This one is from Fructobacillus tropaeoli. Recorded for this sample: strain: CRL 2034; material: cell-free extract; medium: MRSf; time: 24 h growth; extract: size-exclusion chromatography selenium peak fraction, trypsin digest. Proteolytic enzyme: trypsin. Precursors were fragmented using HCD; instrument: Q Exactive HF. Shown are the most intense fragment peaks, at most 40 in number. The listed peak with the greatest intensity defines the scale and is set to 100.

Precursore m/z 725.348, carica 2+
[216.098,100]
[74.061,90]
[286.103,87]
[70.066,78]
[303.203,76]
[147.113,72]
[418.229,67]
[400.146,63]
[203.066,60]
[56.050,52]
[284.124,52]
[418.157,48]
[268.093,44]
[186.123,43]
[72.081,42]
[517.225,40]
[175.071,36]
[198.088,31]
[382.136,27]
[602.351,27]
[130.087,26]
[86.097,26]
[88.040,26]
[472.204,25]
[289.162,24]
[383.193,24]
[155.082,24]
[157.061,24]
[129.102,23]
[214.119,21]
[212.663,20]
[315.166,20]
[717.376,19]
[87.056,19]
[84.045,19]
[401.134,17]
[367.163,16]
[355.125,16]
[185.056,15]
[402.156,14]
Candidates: {"LGM[Oxidation]PYNGSLPDNR": "60%"}
Annotated peaks:
70.066: imm(P)
86.097: imm(L/I)
87.056: imm(N)
88.040: imm(D)
289.162: y2